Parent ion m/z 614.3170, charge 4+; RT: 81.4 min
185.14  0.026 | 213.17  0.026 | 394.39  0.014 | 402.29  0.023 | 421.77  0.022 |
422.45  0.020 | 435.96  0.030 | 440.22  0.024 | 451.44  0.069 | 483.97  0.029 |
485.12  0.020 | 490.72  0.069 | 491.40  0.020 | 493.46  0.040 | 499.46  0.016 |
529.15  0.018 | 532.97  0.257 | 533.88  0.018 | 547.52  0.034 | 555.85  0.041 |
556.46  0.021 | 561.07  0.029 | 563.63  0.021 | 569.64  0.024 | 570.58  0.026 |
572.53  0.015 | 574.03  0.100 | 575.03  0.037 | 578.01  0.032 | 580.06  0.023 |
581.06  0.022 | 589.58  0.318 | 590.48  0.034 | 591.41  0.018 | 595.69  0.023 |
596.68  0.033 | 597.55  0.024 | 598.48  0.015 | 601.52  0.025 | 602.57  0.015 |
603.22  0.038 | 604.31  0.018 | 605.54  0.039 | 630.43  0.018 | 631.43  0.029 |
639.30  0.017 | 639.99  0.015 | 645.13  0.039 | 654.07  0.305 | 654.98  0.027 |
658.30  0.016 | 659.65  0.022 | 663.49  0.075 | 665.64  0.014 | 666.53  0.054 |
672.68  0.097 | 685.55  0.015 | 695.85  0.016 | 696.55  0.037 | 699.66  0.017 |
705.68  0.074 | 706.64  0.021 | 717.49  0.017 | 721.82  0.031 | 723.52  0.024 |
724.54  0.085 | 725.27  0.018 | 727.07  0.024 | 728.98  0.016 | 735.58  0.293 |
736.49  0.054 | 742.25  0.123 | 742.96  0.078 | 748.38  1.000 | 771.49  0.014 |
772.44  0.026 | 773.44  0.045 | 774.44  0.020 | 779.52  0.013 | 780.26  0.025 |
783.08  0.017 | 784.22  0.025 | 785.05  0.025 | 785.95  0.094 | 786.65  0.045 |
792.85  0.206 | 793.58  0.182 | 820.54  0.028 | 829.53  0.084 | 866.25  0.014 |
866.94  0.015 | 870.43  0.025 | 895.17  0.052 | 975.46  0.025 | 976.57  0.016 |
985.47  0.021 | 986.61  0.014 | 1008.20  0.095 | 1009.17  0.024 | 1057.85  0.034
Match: VIKVPEGFDYELYNRNDINR
Estimated probability: 0.99
Monoisotopic mass: 2453.2339 Da; Precursor mass error: +2.0 ppm; Share of listed intensity explained: 53%; Cleavages seen: 11 of 19; Protein: Probable UDP-arabinopyranose mutase 1 (UPTG, O04300); Taxon: Pisum sativum; Neutral mass: 2453.239 Da; Order not shown by the fragments: K3-V4, P5-G7, Y13-R15, N16-D17, I18-R20
Fragment ions:
y3 402.29
y5 631.43
y8^2 532.97
y9^2 589.58
y10^2 654.07
y11^2 735.58
y12^2 792.85
y16^2 1008.20
y16^3 672.68
y18^3 748.38
y19^3 785.95
b2 213.17
b4 440.22
b7 723.52
b8 870.43
b9 985.47
y18-H2O^3 742.25
a2 185.14
b9 iso1 986.61

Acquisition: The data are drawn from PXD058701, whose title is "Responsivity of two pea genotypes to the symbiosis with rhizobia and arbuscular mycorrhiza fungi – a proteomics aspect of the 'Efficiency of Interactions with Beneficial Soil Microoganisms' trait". Organism of origin: Lathyrus oleraceus. Conditions of this sample: strain: k-3358 (low responsive); material: root; treatment: non-inoculated control; time: 4 weeks growth; medium: non-sterile soil. Peptides were produced with trypsin as the protease. Acquisition details: instrument LTQ Orbitrap, fragmentation CID. MS2 resolution: low (0.5 m/z tolerance).